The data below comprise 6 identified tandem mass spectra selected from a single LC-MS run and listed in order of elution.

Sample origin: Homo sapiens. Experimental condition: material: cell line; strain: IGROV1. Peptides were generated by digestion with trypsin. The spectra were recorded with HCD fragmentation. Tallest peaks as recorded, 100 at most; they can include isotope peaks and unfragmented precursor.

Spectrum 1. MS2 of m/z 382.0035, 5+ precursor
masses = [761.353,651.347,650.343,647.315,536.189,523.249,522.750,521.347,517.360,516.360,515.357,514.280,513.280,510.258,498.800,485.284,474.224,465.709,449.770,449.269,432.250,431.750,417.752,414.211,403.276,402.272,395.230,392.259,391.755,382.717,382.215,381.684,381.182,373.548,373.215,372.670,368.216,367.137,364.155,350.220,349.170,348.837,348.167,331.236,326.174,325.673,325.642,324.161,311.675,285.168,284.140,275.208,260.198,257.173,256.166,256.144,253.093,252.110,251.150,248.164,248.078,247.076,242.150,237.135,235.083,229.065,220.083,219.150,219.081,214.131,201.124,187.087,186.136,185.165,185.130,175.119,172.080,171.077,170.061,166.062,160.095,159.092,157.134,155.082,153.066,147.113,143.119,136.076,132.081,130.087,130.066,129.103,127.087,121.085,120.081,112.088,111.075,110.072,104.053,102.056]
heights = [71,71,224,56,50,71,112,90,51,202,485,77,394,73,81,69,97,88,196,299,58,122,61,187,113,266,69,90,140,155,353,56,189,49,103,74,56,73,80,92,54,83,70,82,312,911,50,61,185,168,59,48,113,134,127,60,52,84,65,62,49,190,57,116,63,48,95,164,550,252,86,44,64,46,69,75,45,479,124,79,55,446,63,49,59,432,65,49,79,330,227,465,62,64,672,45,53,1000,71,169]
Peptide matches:
- RGAEVHLVPWNHDFTK 99%
Peak labels: y1 +K at 147.113, y2 +T at 248.164, y3 +F at 395.230, y4 +D at 510.258, y5 +H at 647.315, y5(2+) at 324.161, y6 +N at 761.353, y7(2+) +W at 474.224, y8(2+) +P at 522.750, y8(3+) at 348.837, b2 +RG at 214.131, b3 +A at 285.168, b4 +E at 414.211, b5 +V at 513.280, b6 +H at 650.343, b6(2+) at 325.673, b8(2+) +LV at 431.750, y1-18 at 129.103, y1-17 at 130.087, y6-17(2+) at 372.670, y7-17(2+) at 465.709, a2 at 186.136, a3 at 257.173, a5 at 485.284, int. VH at 237.135, int. HL at 251.150, int. NH at 252.110, int. HD at 253.093, int. PW-28 at 256.144, int. PW at 284.140, int. VHL at 350.220, int. NHD at 367.137, E immonium at 102.056, H immonium at 110.072, R-17 immonium at 112.088, F immonium at 120.081, W immonium at 159.092, H immonium 13C at 111.075, F immonium 13C at 121.085, W immonium 13C at 160.095, b6(2+) 13C at 326.174, y8(3+) 13C at 349.170, b8(2+) 13C at 432.250, b5 13C at 514.280, y8(2+) 13C at 523.249, b6 13C at 651.347

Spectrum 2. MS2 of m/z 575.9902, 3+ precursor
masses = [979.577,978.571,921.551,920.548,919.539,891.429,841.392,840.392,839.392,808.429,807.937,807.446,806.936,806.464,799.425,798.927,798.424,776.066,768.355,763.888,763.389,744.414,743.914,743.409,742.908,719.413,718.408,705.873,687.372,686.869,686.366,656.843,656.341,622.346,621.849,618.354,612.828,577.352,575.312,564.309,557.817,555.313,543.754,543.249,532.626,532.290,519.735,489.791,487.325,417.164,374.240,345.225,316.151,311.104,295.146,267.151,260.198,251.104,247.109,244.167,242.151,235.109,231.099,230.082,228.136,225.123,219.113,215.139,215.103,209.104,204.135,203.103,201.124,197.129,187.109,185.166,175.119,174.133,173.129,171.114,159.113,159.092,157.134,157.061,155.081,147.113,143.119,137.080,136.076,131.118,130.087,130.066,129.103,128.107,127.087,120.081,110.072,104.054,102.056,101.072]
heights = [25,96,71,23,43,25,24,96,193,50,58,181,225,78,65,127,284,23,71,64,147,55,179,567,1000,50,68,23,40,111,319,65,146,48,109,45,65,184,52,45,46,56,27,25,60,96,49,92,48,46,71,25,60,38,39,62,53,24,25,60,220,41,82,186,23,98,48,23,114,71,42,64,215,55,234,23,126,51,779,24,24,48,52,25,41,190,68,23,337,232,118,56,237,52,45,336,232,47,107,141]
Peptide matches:
- LQLEQLRLEEEVAR 99%
Peak labels: y1 +R at 175.119, y3 +VA at 345.225, y9(2+) at 557.817, y10(2+) +Q at 621.849, y11(2+) +E at 686.366, y12(2+) +L at 742.908, y13(2+) +Q at 806.936, b2 +LQ at 242.151, y13-17(2+) at 798.424, b2-17 at 225.123, Q immonium at 101.072, E immonium at 102.056, y10(2+) 13C at 622.346, y11(2+) 13C at 686.869, y11(2+) 13C2 at 687.372, y12(2+) 13C at 743.409, y12(2+) 13C2 at 743.914, y12(2+) 13C3 at 744.414, y13-17(2+) 13C at 798.927, y13-17(2+) 13C2 at 799.425

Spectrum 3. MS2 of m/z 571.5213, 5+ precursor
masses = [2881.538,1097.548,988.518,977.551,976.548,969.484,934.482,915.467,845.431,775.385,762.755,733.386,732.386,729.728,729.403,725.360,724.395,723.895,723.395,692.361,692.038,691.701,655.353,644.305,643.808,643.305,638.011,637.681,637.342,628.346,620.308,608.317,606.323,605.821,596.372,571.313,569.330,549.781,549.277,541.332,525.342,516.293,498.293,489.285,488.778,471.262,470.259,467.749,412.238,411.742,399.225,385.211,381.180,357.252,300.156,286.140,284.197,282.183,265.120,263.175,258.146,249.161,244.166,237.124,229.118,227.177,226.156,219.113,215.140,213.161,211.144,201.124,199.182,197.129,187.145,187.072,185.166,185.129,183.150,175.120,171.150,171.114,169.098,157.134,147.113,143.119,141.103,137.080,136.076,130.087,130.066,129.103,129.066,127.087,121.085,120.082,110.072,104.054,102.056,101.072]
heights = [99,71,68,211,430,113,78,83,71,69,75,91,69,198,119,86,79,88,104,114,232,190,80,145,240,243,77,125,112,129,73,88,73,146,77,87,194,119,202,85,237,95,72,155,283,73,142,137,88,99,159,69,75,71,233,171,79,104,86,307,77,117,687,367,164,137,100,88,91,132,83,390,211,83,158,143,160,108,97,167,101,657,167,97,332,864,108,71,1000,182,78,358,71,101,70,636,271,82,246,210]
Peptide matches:
- AVLGEVVLYSGARPLSHQPGPEAPALPK 99%
Peak labels: y1 +K at 147.113, y2 +P at 244.166, y3 +L at 357.252, y5 +PA at 525.342, y5(2+) at 263.175, y6 +A at 596.372, y8(2+) +PE at 411.742, y10 +PG at 976.548, y10(2+) at 488.778, y19(3+) at 637.342, y20(3+) +Y at 691.701, y21(3+) +L at 729.403, b2 +AV at 171.114, b3 +L at 284.197, b5 +GE at 470.259, b6 +V at 569.330, y1-18 at 129.103, y1-17 at 130.087, y2-18 at 226.156, a2 at 143.119, int. GA at 129.066, int. AP-28 at 141.103, int. AL-28 at 157.134, int. AP at 169.098, int. PL-28 at 183.150, int. AL at 185.129, int. VL-28 at 185.166, int. GE at 187.072, int. LS at 201.124, int. PL at 211.144, int. VL at 213.161, int. EV at 229.118, int. PAL at 282.183, int. GEV at 286.140, int. LGE at 300.156, int. PGPE at 381.180, int. GEVV at 385.211, int. VLGE at 399.225, Q immonium at 101.072, E immonium at 102.056, H immonium at 110.072, Y immonium at 136.076, Y immonium 13C at 137.080, b5 13C at 471.262, y19(3+) 13C at 637.681, y19(3+) 13C2 at 638.011, y20(3+) 13C at 692.038, y10 13C at 977.551

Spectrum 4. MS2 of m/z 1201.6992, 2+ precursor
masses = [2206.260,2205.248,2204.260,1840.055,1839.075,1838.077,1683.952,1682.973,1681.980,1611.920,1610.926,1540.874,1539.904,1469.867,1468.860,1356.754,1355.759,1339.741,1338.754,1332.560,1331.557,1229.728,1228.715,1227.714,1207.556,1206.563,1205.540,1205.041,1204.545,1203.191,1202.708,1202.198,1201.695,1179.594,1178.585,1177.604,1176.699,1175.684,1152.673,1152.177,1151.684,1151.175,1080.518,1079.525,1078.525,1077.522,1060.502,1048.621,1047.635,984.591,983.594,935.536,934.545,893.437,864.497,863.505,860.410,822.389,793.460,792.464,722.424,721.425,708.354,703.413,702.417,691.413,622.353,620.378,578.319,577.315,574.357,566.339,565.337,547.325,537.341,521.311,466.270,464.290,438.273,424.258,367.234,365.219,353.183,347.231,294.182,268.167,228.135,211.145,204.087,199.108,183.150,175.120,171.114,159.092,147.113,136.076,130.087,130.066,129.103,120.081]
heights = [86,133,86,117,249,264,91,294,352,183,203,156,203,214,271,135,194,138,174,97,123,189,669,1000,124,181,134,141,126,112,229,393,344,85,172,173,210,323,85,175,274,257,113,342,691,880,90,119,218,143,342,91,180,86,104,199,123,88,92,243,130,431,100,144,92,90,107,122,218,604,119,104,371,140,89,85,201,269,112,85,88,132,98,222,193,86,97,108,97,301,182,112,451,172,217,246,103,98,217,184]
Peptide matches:
- TPPGLVGVAAALQPFPALQNISLK 99%
Peak labels: y1 +K at 147.113, y3 +SL at 347.231, y5 +NI at 574.357, y6 +Q at 702.417, y9 +PAL at 983.594, y11 +PF at 1227.714, y12 +Q at 1355.759, y13 +L at 1468.860, y14 +A at 1539.904, y15 +A at 1610.926, y16 +A at 1681.980, y18 +GV at 1838.077, y22 at 2204.260, y23(2+) +P at 1151.175, b2 +TP at 199.108, b4 +PG at 353.183, b5 +L at 466.270, b6 +V at 565.337, b7 +G at 622.353, b8 +V at 721.425, b9 +A at 792.464, b10 +A at 863.505, b11 +A at 934.545, b12 +L at 1047.635, b13 +Q at 1175.684, y1-18 at 129.103, y1-17 at 130.087, y12-17 at 1338.754, b6-18 at 547.325, b8-18 at 703.413, b18-17 at 1683.952, a2 at 171.114, a3 at 268.167, a5 at 438.273, a6 at 537.341, parent(2+) at 1201.695, int. NI at 228.135, int. PPGL at 365.219, int. PGLV at 367.234, int. PGLVG at 424.258, int. PPGLV at 464.290, int. PPGLVG at 521.311, F immonium at 120.081, b6 13C at 566.339, b8 13C at 722.424, b9 13C at 793.460, y9 13C at 984.591, y23(2+) 13C at 1151.684, y23(2+) 13C2 at 1152.177, y23(2+) 13C3 at 1152.673, parent(2+) 13C at 1202.198, parent(2+) 13C2 at 1202.708, y11 13C at 1228.715, y11 13C2 at 1229.728, y12 13C at 1356.754, y13 13C at 1469.867, y15 13C at 1611.920, y16 13C at 1682.973, y18 13C at 1839.075, y22 13C at 2205.248, y22 13C2 at 2206.260

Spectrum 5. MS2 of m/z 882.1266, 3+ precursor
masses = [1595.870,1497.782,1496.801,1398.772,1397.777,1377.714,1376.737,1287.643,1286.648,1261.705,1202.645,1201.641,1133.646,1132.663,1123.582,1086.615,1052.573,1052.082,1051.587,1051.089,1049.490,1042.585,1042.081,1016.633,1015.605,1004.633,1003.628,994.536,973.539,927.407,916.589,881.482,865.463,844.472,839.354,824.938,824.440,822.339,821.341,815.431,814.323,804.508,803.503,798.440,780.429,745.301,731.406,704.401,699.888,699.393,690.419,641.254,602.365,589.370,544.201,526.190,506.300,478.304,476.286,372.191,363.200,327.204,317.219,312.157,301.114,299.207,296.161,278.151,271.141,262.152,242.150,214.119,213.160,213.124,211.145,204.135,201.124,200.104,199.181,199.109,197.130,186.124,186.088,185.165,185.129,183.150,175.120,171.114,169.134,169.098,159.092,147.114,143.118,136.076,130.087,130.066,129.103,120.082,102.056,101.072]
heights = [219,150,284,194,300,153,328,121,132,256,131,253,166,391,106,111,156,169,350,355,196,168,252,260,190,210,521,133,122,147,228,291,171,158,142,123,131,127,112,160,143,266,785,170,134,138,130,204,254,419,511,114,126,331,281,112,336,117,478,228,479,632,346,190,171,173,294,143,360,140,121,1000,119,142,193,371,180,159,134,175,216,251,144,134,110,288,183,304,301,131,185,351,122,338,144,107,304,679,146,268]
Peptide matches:
- N(deam)GQGDAPPTPLPTPVDLELEWVLGK 98%
Peak labels: y1 +K at 147.114, y2 +G at 204.135, y3 +L at 317.219, y5 +WV at 602.365, y6 +E at 731.406, y8 +EL at 973.539, y9 +L at 1086.615, y10 +D at 1201.641, y12 +PV at 1397.777, y12(2+) at 699.393, y14 +PT at 1595.870, y14(2+) at 798.440, y19(2+) at 1051.089, b3 +N(deam)GQ at 301.114, b6 +GDA at 544.201, b7 +P at 641.254, b9 +PT at 839.354, b11 +PL at 1049.490, y1-18 at 129.103, y1-17 at 130.087, y2-18 at 186.124, y3-18 at 299.207, y19-18(2+) at 1042.081, b6-18 at 526.190, b9-18 at 821.341, b9-17 at 822.339, int. PPT-18 at 278.151, int. PPT at 296.161, int. PVD at 312.157, int. PPTPL at 506.300, Q immonium at 101.072, E immonium at 102.056, W immonium at 159.092, y12(2+) 13C at 699.888, y19-18(2+) 13C at 1042.585, y19(2+) 13C at 1051.587, y19(2+) 13C2 at 1052.082, y10 13C at 1202.645, y12 13C at 1398.772

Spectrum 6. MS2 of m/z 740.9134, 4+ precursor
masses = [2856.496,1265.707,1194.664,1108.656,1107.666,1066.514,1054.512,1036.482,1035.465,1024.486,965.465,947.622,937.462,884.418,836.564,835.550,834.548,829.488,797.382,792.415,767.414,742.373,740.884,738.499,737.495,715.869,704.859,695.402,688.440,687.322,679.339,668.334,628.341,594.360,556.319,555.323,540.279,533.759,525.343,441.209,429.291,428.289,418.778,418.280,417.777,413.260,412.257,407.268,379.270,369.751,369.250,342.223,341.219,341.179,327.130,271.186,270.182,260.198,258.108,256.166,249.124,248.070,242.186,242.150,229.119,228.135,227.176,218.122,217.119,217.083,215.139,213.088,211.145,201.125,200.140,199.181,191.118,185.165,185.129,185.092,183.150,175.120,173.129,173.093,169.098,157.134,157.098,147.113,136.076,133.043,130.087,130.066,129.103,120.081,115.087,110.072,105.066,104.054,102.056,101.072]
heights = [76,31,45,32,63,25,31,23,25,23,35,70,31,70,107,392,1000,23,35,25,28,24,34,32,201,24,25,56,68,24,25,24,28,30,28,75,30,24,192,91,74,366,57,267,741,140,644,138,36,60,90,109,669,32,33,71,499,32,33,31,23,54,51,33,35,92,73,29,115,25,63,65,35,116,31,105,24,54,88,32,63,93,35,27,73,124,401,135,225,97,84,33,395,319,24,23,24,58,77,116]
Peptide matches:
- (carb)-LIAALSTPSQQVQESVASC(cam)LPPLVPAIK 90%
Peak labels: y1 +K at 147.113, y2 +I at 260.198, y4 +PA at 428.289, y7 +PLV at 737.495, y7(2+) at 369.250, y8 +P at 834.548, y8(2+) at 417.777, y10 +C(cam)L at 1107.666, b1 +(carb)-L at 157.098, b2 +I at 270.182, b3 +A at 341.219, b4 +A at 412.257, b5 +L at 525.343, y1-17 at 130.087, b6-18 at 594.360, a1 at 129.103, a2 at 242.186, int. IA-28 at 157.134, int. PA at 169.098, int. LS-28 at 173.129, int. LP-28 at 183.150, int. PS at 185.092, int. IA at 185.129, int. QV-28 at 200.140, int. LS at 201.125, int. LP at 211.145, int. ES at 217.083, int. QV at 228.135, int. SC(cam) at 248.070, int. IAA at 256.166, int. QE at 258.108, int. PPLV at 407.268, int. PSQQ at 441.209, int. PSQQV at 540.279, Q immonium at 101.072, E immonium at 102.056, C(cam) immonium at 133.043, b2 13C at 271.186, b3 13C at 342.223, y7(2+) 13C at 369.751, b4 13C at 413.260, y8(2+) 13C at 418.280, y8(2+) 13C2 at 418.778, y4 13C at 429.291, y7 13C at 738.499, y8 13C at 835.550